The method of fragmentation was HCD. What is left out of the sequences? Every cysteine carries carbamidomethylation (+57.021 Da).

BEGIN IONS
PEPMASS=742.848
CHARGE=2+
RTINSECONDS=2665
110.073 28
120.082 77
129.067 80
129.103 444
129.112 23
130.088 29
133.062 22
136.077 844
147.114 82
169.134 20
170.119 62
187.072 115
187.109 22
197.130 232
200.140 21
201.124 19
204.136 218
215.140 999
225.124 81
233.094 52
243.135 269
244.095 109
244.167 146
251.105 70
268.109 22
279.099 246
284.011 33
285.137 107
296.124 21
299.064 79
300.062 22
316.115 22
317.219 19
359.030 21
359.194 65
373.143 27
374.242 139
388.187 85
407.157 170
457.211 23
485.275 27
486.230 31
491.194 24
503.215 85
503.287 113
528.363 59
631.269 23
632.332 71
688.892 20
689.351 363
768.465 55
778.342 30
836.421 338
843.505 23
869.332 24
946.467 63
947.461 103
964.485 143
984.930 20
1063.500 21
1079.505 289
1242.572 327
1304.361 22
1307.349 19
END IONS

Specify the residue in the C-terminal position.
Glycine, i.e. G.

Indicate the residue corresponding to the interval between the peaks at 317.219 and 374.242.
Here the gap is 57.023, a match for glycine (G) with its residue mass of 57.021.

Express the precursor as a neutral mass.
Applying (m/z − 1.00728) × 2 yields 1483.681 Da.

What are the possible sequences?
EIYDQFGEEGLKG
Est. probability: 0.99

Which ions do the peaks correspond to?
120.082 (immonium F) | 136.077 (immonium Y) | 187.072 (internal GE) | 187.109 (y2-NH3) | 204.136 (y2) | 215.140 (a2) | 225.124 (b2-H2O) | 243.135 (b2) | 244.095 (internal DQ) | 251.105 (internal YD-CO) | 279.099 (internal YD) | 316.115 (internal GEE) | 317.219 (y3) | 374.242 (y4) | 388.187 (b3-H2O) | 407.157 (internal YDQ) | 485.275 (y5-H2O) | 503.215 (b4-H2O) | 503.287 (y5) | 632.332 (y6) | 689.351 (y7) | 778.342 (b6-H2O) | 836.421 (y8) | 946.467 (y9-H2O) | 947.461 (y9-NH3) | 964.485 (y9) | 1079.505 (y10) | 1242.572 (y11)

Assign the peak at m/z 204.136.
The peak at m/z 204.136 is y2: the last 2 residues (KG), charge 1+.